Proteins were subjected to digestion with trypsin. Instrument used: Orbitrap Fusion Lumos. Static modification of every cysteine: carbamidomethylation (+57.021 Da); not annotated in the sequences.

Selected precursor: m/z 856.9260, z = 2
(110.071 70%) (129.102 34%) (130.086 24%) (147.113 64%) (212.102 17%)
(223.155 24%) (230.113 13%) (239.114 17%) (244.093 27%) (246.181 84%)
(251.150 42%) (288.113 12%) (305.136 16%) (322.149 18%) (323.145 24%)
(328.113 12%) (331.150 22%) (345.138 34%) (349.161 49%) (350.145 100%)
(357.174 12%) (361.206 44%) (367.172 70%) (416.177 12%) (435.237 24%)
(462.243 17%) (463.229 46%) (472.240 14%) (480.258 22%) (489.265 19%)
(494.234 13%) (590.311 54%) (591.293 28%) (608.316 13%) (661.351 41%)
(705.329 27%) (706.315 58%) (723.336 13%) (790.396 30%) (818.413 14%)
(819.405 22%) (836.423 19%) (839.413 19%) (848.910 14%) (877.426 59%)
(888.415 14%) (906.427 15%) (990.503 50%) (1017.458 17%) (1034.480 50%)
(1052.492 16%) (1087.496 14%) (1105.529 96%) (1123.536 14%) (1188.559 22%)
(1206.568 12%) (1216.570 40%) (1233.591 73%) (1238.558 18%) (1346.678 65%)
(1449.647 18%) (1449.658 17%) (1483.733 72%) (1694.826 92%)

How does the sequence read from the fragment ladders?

The precursor at m/z 856.9260 with charge 2+ has a neutral mass of 1711.837 Da.

Here is the y series, read from the C-terminus and starting from water plus a proton (19.018):
y1 147.113: +128.095 = K
y2 246.181: +99.068 = V
y3 361.206: +115.025 = D
y4 489.265: +128.059 = Q
y5 590.311: +101.046 = T
y6 661.351: +71.040 = A
y7 790.396: +129.045 = E
y8 877.426: +87.030 = S
y9 990.503: +113.077 = L/I
y10 1105.529: +115.026 = D
y11 1233.591: +128.062 = Q
y12 1346.678: +113.087 = L/I
y13 1483.733: +137.055 = H
Remaining mass between the last y ion and MH+: 229.11 = a gap that may be Q + T (this step gives no order)

b series, read from the N-terminus, beginning at a proton (1.007):
b2 230.113: +229.106 = a gap that may be Q + T (this step gives no order)
b3 367.172: +137.059 = H
b4 480.258: +113.086 = L/I
b5 608.316: +128.058 = Q
b6 723.336: +115.020 = D
b7 836.423: +113.087 = L/I
b9 1052.492: +216.069 = a gap that may be D + T, or E + S (this step gives no order)
b10 1123.536: +71.044 = A

Putting the steps together: [229.106]HLQDLSEATQDVK. This is not a full sequence. L stands for leucine or isoleucine, which have the same mass.

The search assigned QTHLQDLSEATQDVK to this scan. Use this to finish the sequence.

The gap of 229.106 is QT, calculated 229.106.
Its calculated mass is 1711.838 Da, and the precursor gives 1711.837.

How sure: 0.99
Identified fragments: y1 (147.113), y2 (246.181), y3 (361.206), y4 (489.265), y5 (590.311), y6 (661.351), y7 (790.396), y8 (877.426), y9 (990.503), y10 (1105.529), y11 (1233.591), y12 (1346.678), y13 (1483.733), b2 (230.113), b3 (367.172), b4 (480.258), b5 (608.316), b6 (723.336), b7 (836.423), b9 (1052.492), b10 (1123.536), y1-H2O (129.102), y1-NH3 (130.086), y4-NH3 (472.240), y11-NH3 (1216.570), b2-H2O (212.102), b3-H2O (349.161), b3-NH3 (350.145), b4-H2O (462.243), b4-NH3 (463.229), b5-NH3 (591.293), b6-H2O (705.329), b6-NH3 (706.315), b7-H2O (818.413), b7-NH3 (819.405), b8-NH3 (906.427), b9-H2O (1034.480), b11-H2O (1206.568), b13-H2O (1449.658), internal HL-CO (223.155), internal TH (239.114), internal QD (244.093), internal HL (251.150), internal TQD (345.138), internal LQD (357.174), internal ATQD (416.177), internal HLQD (494.234), imm(H) (110.071)